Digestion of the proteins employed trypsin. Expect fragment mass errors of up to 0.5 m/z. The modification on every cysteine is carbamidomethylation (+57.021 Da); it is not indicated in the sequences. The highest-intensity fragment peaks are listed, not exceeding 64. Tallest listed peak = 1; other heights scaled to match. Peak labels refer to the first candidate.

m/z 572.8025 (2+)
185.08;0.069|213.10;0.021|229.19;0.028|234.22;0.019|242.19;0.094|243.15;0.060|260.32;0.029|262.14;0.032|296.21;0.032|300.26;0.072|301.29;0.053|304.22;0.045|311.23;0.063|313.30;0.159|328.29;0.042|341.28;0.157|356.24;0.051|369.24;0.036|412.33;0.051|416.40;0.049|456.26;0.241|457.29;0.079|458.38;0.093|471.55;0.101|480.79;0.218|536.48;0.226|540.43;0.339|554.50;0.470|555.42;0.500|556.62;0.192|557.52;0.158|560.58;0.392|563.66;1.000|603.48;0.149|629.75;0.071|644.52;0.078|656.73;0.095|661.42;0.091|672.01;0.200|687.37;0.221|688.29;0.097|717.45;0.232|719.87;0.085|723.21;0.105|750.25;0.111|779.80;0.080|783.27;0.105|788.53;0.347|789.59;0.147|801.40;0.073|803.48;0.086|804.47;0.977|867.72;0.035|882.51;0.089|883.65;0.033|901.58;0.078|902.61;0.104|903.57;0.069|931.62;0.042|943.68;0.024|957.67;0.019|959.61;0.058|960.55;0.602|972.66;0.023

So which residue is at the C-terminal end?
Arginine, R.

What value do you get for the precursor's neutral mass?
Multiplying (m/z − 1.00728) by 2 gives a neutral mass of 1143.590 Da.

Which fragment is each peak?
300.26 is y2 +DR(+10.01) | 456.26 is y4 +GV | 603.48 is y5 +F | 717.45 is y6 +N | 804.47 is y7 +S | 960.55 is y9 +GV | 480.79 is y9(2+) | 242.19 is b3 +AIG | 341.28 is b4 +V | 313.30 is a4 | 661.42 is a7 | 563.66 is p-H2O(2+) | 457.29 is y4 isotope

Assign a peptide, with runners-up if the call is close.
AIGVSNFGVDR(+10.01)
P(correct): 0.99
Alternative assignments: none found

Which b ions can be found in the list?
b3 and b4.

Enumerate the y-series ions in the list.
y2, y4, y5, y6, y7 and y9.

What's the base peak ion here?
The peak at m/z 563.66 comes from p-H2O(2+), that is, the whole peptide after loss of water.

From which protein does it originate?
Aldo/keto reductase family protein (NWMN_2104, A0A0H3KEC0), residues 130 to 140.